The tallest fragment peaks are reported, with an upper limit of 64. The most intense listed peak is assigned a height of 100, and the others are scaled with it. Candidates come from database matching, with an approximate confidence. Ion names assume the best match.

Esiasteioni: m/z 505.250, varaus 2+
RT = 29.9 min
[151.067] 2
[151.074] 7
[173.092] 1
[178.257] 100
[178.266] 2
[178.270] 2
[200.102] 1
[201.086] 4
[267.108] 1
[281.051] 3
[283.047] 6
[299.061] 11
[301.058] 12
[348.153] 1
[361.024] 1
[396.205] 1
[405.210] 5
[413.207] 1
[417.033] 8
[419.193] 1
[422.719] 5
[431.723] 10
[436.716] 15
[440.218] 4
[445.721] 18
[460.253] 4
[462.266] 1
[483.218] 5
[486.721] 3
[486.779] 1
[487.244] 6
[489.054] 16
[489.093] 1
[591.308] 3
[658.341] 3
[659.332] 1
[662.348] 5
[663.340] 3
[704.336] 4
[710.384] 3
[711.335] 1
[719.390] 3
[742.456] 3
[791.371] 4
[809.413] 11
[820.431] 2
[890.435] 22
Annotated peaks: 462.266 -> y4+, 591.308 -> y5+, 662.348 -> y6+, 809.413 -> y7+, 405.210 -> y7++, 201.086 -> b2+, 348.153 -> b3+, 419.193 -> b4+, 704.336 -> b6+, 791.371 -> b7+, 890.435 -> b8+, 445.721 -> b8++, 396.205 -> y7-H2O++, 436.716 -> b8-H2O++, 173.092 -> a2+
Match: AEFAERSVT
Conf.: 0.99
Chemical formula: C43H68N12O16; Calculated monoisotopic mass: 1008.4876 Da; Explained intensity: 30%; Cleavages seen: 7 of 8; Source protein: Tropomyosin alpha-1 chain (TPM1, P09493); Residues: 239-247; Organism: Homo sapiens; Neutral mass: 1008.485 Da; Order not fixed by the main ion series: A1-E2

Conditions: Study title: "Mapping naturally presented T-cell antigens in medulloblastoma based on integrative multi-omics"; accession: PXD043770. Organism(s): Homo sapiens. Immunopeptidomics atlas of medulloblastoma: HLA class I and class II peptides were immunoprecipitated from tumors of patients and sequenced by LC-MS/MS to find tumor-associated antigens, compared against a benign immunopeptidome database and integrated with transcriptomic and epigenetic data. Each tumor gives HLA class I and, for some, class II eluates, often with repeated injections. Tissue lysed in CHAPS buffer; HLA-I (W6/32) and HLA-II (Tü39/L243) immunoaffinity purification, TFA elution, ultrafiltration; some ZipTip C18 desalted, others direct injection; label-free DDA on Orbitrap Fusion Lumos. The sample: material: brain tumor tissue; clinical group: medulloblastoma; extract: HLA class I immunoprecipitation (W6/32). Protease: none. How were the spectra acquired? On Orbitrap Fusion Lumos, using CID.